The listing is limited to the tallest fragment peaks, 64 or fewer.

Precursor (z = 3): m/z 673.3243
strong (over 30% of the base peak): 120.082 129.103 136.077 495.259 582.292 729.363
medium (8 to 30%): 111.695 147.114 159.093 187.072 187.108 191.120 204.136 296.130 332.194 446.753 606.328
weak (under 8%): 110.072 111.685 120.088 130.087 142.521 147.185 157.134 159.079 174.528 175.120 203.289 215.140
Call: GETNNDLFLADVFSYQGK, high, 90%
Molecular formula: C90H132N22O31
Calculated monoisotopic mass: 2016.9429 Da
Precursor error: +4.1 ppm
Protein match: Intraflagellar transport protein 122 homolog (IFT122, Q9HBG6)
Taxon: Homo sapiens
Observed mass: 2016.951 Da
Stretches of unproven order: G1-E2, T3-V12
Peaks accounted for: 120.082 F immonium | 129.103 y1-18 | 130.087 y1-17 | 136.077 Y immonium | 147.114 y1 | 159.079 a2 | 187.072 b2 | 187.108 y2-17 | 204.136 y2 | 332.194 y3 | 495.259 y4 | 582.292 y5 | 729.363 y6

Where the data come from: Derived from Homo sapiens. The protease here was trypsin. The peptide ions were fragmented by HCD.